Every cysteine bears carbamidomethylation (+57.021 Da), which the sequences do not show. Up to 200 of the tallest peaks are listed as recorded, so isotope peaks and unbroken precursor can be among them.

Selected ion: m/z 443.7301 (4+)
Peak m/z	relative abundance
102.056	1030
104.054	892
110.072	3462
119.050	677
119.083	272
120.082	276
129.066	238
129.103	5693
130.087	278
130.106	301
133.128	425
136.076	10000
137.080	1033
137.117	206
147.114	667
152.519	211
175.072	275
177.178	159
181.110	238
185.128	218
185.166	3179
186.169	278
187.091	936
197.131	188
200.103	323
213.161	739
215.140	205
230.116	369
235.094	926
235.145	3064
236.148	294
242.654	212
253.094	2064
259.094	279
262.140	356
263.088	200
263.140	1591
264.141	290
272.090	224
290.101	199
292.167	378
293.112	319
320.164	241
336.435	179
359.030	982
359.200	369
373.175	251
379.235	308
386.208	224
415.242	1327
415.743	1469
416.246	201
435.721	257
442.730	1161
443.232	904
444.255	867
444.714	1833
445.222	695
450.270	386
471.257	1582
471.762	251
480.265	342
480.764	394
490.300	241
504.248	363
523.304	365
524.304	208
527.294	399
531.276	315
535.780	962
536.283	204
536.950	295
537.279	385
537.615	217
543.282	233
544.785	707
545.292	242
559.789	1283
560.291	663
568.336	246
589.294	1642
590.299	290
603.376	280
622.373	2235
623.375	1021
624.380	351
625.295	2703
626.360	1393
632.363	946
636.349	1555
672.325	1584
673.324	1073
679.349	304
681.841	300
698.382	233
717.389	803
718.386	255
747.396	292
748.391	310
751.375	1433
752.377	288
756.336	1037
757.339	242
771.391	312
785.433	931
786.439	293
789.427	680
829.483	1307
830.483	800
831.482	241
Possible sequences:
1. YKTQYEELKAQQDK 99%
Modified residues: none
Chemical formula: C78H122N20O27
Error: +7.0 ppm
Explained intensity: 36%
Bond coverage: 9 of 13
Protein's organism: Homo sapiens
Residues the ladder does not order: T3-Y5, A10-Q12
Peak labels:
102.056: imm. E
129.103: y1-H2O
130.087: y1-NH3
130.106: y1-H2O isotope
136.076: imm. Y
137.080: imm. Y isotope
147.114: y1
187.091: y3-NH3^2
262.140: y2
292.167: b2
359.200: y6^2
373.175: y3-NH3
415.743: y7^2
416.246: y7^2 isotope
471.257: y8-H2O^2
471.762: y8-H2O^2 isotope
480.265: y8^2
480.764: y8^2 isotope
504.248: b4-NH3
535.780: y9-H2O^2
536.283: y9-H2O^2 isotope
536.950: y13^3
537.279: y13^3 isotope
537.615: y13^3 2nd isotope
544.785: y9^2
589.294: y5
590.299: y5 isotope
681.841: y11-NH3^2
717.389: y6
718.386: y6 isotope

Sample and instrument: The biological source of the sample is Homo sapiens. Proteins were digested with trypsin. The experiment used HCD for fragmentation.